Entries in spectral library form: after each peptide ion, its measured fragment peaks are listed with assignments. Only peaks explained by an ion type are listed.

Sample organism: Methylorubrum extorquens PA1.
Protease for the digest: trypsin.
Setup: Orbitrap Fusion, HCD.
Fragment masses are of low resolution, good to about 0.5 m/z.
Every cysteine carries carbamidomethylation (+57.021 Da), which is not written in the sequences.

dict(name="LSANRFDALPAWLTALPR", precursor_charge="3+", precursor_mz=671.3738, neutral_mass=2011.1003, productMz=np.array([120.19,159.15,175.10,201.29,244.08,255.07,272.14,386.07,438.28,456.19,512.69,557.32,558.40,856.64,857.76,875.58,927.59,988.61,989.53,1024.74]), intensity=np.array([0.316,0.190,0.268,0.182,0.209,0.250,0.478,0.351,0.249,0.428,0.271,1.000,0.265,0.458,0.309,0.564,0.220,0.648,0.372,0.251]), ann=["immonium F","immonium W","y1","b2","a3","y2-NH3 or b3-NH3","y2 or b3","b4","y4-H2O or b8 2+","y4","y9 2+","y5","y5 isotope","y7","y7 isotope","b8","y8","b9","b9 isotope","y9"])
Est. probability: 0.99

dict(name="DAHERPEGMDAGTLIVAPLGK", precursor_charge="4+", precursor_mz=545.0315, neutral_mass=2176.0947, productMz=np.array([186.11,204.15,207.82,324.18,414.37,415.29,485.32,486.40,512.22,569.99,584.36,605.39,634.07,675.49,684.54,697.49,731.96]), intensity=np.array([0.069,0.179,0.062,0.089,0.641,0.177,0.391,0.114,0.086,0.367,0.461,0.226,0.450,1.000,0.514,0.144,0.288]), ann=["y2-H2O","y2","y4 2+","b3","y4","y4 isotope","y5","y5 isotope","b9 2+","b10 2+","y6","b11 2+","b12 2+","b13-H2O 2+","b13 2+","y7","b14-H2O 2+"])
Est. probability: 0.99

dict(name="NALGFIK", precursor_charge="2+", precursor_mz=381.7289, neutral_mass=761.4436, productMz=np.array([120.10,129.11,147.09,158.02,186.06,242.12,260.10,282.15,299.16,390.16,407.23,464.25,465.25,577.39,578.42,648.47]), intensity=np.array([0.743,0.513,0.605,0.742,0.256,0.120,0.446,0.060,0.087,0.065,0.129,1.000,0.181,0.406,0.145,0.132]), ann=["immonium F","y1-H2O","y1","a2","b2","y2-H2O","y2","b3-NH3","b3","y3-NH3","y3","y4","y4 isotope","y5","y5 isotope","y6"])
Est. probability: 0.99

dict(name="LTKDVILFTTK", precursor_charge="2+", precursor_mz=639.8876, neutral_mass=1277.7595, productMz=np.array([129.12,147.13,187.13,215.09,349.09,458.14,496.27,532.82,583.41,609.59,722.61,821.62,918.59,936.60,937.73,1064.60,1065.66]), intensity=np.array([1.000,0.197,0.111,0.191,0.135,0.111,0.171,0.684,0.284,0.159,0.196,0.279,0.111,0.699,0.229,0.264,0.134]), ann=["y1-H2O","y1","a2","b2","y3","b4","y4","y9 2+","y10 2+","y5","y6","y7","y8-H2O","y8","y8 isotope","y9","y9 isotope"])
Est. probability: 0.99

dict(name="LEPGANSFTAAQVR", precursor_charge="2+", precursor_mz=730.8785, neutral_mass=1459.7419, productMz=np.array([120.12,175.10,215.14,243.14,274.25,340.11,402.22,473.35,527.23,544.25,601.01,609.94,645.48,792.54,879.38,993.52,1121.53,1218.71]), intensity=np.array([0.024,0.051,0.075,0.021,0.024,0.047,0.033,0.035,0.024,0.046,0.125,1.000,0.101,0.092,0.068,0.062,0.050,0.026]), ann=["immonium F","y1","a2","b2","y2","b3","y3","y4","y5-NH3","y5","y12-H2O 2+","y12 2+","y6","y7","y8","y9","y11","y12"])
Est. probability: 0.99